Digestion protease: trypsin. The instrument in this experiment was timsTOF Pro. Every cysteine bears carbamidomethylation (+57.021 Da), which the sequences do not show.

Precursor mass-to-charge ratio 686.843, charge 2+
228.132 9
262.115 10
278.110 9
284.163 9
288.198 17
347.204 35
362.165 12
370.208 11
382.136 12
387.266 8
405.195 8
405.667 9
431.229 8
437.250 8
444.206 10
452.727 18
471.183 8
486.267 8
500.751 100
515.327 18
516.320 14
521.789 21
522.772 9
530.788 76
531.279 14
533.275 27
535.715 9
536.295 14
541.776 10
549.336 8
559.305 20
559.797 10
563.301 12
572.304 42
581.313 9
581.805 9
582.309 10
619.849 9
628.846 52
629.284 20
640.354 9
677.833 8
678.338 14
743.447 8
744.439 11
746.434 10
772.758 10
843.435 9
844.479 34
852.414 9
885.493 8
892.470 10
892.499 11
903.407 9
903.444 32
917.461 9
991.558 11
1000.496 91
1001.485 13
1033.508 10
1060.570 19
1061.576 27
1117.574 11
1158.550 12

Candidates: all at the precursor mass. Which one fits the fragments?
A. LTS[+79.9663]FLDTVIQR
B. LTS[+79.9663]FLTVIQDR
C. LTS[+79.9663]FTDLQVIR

C

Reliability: high
Fragment ions:
* 284.163 = b3-H3PO4
* 288.198 = y2
* 382.136 = b3
* 387.266 = y3
* 431.229 = b4-H3PO4
* 515.327 = y4
* 530.788 = y9-H3PO4++
* 581.313 = y10-H3PO4++
* 677.833 = precursor-H2O++
* 678.338 = precursor-NH3++
* 743.447 = y6
* 844.479 = y7
* 991.558 = y8
* 1060.570 = y9-H3PO4
* 1158.550 = y9